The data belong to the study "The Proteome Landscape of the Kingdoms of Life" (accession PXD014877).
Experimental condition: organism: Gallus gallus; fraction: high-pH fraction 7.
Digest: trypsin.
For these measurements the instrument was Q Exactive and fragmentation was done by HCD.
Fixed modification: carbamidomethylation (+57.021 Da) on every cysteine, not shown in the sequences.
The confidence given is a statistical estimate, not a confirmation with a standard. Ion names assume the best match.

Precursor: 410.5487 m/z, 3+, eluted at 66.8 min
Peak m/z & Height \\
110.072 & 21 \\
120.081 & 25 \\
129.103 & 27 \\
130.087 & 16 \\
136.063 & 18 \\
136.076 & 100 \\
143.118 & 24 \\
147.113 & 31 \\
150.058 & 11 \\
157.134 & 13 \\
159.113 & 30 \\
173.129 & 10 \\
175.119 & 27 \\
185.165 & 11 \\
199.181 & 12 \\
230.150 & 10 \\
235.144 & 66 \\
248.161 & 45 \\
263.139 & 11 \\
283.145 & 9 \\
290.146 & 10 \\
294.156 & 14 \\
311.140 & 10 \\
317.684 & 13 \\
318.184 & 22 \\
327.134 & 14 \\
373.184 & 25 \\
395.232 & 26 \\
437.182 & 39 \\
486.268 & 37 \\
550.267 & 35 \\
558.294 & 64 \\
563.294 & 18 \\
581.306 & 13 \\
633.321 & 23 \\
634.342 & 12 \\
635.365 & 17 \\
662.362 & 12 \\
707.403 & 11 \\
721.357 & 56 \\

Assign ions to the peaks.
175.119: y(1), 290.146: y(2), 437.182: y(3), 550.267: y(4), 294.156: b(3), 581.306: b(6), 373.184: y(3)-CH4SO, 486.268: y(4)-CH4SO, 563.294: b(6)-H2O, 662.362: b(7)-H2O, 129.103: a(2), 110.072: H immonium

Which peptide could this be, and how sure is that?
1) VGHISSVLM(+15.99)DR 99%

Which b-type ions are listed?
b3 and b6.